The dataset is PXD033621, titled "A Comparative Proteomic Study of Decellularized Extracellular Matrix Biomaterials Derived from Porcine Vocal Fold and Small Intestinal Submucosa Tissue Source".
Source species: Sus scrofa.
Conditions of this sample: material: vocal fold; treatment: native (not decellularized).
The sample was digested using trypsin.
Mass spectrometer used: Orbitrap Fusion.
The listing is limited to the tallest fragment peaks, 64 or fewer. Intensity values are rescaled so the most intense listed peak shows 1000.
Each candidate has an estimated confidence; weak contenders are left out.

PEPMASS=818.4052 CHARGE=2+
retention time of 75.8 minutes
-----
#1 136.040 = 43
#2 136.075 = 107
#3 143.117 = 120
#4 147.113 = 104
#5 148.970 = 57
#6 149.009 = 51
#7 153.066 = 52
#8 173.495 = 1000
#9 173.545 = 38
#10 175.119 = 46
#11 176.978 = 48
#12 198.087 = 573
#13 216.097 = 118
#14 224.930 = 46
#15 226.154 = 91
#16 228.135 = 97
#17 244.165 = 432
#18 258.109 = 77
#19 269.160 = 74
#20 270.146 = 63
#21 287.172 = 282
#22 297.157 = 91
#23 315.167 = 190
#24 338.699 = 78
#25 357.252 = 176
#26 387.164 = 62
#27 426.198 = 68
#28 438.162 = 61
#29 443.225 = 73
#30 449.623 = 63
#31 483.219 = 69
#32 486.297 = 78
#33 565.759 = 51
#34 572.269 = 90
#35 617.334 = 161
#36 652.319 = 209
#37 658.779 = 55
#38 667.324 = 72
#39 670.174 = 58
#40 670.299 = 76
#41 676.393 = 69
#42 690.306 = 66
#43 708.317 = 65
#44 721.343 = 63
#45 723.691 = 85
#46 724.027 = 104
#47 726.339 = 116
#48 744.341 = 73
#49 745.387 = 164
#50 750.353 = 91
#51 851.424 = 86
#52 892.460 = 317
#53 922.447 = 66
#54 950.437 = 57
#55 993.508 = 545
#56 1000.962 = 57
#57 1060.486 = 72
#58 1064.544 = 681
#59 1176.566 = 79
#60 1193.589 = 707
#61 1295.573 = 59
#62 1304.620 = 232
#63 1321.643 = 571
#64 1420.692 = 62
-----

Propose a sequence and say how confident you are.
GSAVQEATFQMELPK [0.99]

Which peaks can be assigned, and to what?
147.113 (y1), 198.087 (b3-H2O), 216.097 (b3), 226.154 (y2-H2O), 228.135 (int VQ), 244.165 (y2), 258.109 (int QE), 287.172 (a4), 297.157 (b4-H2O), 315.167 (b4), 357.252 (y3), 426.198 (b5-NH3), 443.225 (b5), 486.297 (y4), 572.269 (b6), 617.334 (y5), 652.319 (y11-H2O++), 726.339 (b8-H2O), 745.387 (y6), 892.460 (y7), 993.508 (y8), 1064.544 (y9), 1176.566 (y10-NH3), 1193.589 (y10), 1304.620 (y11-NH3), 1321.643 (y11)

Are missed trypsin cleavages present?
No missed cleavages.

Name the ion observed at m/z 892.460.
The ion y7 gives the peak at m/z 892.460; it corresponds to the last 7 residues (FQMELPK), charge 1+.

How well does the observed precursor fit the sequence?
From the calculated m/z, 818.4060, an error of -1.0 ppm follows.